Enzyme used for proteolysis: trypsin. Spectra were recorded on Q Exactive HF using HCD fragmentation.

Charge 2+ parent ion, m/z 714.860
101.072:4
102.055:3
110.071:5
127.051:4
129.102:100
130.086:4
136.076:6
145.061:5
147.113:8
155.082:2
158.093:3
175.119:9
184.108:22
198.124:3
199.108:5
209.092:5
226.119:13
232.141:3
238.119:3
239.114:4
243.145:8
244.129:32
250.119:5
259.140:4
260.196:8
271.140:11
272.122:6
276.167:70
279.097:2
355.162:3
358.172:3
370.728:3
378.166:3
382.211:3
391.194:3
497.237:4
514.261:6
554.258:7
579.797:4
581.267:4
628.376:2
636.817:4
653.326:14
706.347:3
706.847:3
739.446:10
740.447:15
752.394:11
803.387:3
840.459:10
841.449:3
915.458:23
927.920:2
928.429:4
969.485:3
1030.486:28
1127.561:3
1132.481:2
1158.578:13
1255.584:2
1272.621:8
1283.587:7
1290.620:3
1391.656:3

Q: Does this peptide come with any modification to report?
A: Yes. To be listed: carbamidomethylation on the N-terminus.

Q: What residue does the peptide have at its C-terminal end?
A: R (arginine).

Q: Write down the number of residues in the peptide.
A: It has 11 residues.

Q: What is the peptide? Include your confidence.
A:
1) [+57.0215]-VNKDYVVYDTR (confidence 85%)

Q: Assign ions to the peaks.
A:
129.102 a1
136.076 Y immonium
158.093 y1-NH3
175.119 y1
243.145 a2
244.129 int. KD
259.140 y2-NH3
271.140 b2
276.167 y2
279.097 int. DY
358.172 int. NKD
378.166 int. DYV
382.211 b3-NH3
391.194 y3
497.237 b4-NH3
514.261 b4
554.258 y4
579.797 y9^2+
636.817 y10^2+
653.326 y5
706.347 p-NH3^2+
706.847 p-NH3^2+ 13C
752.394 y6
915.458 y7
1030.486 y8
1158.578 y9
1272.621 y10